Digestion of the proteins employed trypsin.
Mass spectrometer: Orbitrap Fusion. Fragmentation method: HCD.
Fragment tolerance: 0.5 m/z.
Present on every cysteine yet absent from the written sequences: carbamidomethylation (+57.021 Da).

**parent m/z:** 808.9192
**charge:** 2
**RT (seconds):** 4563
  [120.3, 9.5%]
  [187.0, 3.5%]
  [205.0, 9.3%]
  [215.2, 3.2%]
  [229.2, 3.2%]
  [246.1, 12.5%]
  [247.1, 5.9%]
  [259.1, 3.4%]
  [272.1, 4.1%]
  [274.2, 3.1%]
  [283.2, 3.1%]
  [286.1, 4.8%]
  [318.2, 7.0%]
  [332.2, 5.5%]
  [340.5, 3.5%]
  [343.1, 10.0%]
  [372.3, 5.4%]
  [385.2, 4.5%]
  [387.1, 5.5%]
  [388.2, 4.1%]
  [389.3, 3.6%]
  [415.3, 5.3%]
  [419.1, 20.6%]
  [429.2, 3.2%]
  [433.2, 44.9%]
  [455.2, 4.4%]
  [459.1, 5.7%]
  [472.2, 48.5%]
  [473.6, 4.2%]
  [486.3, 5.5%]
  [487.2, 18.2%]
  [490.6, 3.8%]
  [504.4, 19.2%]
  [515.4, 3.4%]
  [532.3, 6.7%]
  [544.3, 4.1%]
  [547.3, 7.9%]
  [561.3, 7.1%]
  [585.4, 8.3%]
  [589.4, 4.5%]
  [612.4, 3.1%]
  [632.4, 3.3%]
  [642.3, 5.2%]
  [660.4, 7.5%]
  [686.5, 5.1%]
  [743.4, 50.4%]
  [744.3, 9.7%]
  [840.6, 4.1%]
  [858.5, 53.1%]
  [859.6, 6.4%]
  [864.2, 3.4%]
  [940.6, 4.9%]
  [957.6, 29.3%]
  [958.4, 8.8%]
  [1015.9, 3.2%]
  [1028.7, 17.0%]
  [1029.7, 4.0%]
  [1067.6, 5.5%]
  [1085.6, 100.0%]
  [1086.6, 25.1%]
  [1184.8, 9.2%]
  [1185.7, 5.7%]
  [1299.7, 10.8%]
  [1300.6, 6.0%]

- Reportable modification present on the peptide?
  None to report.

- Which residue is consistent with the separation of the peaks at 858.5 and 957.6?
  The gap is 99.1, which matches valine (V), residue mass 99.1.

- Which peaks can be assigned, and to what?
  246.1: y2+ +AR, 472.2: y4+ +PE, 585.4: y5+ +L, 686.5: y6+ +T, 743.4: y7+ +G, 858.5: y8+ +D, 957.6: y9+ +V, 1028.7: y10+ +A, 1085.6: y11+ +G, 1184.8: y12+ +V, 1299.7: y13+ +D, 205.0: b2+ +FG, 318.2: b3+ +I, 433.2: b4+ +D, 532.3: b5+ +V, 589.4: b6+ +G, 660.4: b7+ +A, 229.2: y2-NH3+, 455.2: y4-NH3+, 840.6: y8-H2O+, 940.6: y9-NH3+, 1067.6: y11-H2O+, 415.3: b4-H2O+, 642.3: b7-H2O+, 504.4: a5+, 561.3: a6+, 632.4: a7+, 744.3: y7+ isotope, 859.6: y8+ isotope, 958.4: y9+ isotope, 1029.7: y10+ isotope, 1086.6: y11+ isotope, 1185.7: y12+ isotope, 1300.6: y13+ isotope

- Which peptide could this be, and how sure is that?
  FGIDVGAVDGTLPEAR (high, 99%)

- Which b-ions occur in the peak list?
  b2, b3, b4, b5, b6 and b7.

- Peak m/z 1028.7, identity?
  The identity of the m/z 1028.7 peak is y10+: the last 10 residues (AVDGTLPEAR), charge 1+.

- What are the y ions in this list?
  y2, y4, y5, y6, y7, y8, y9, y10, y11, y12 and y13.

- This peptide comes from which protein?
  NAD(P)-dependent methylene tetrahydromethanopterin dehydrogenase (mtdB, A0A2N9ATT2), residues 173 to 188 (other genes whose proteins hold it: 1).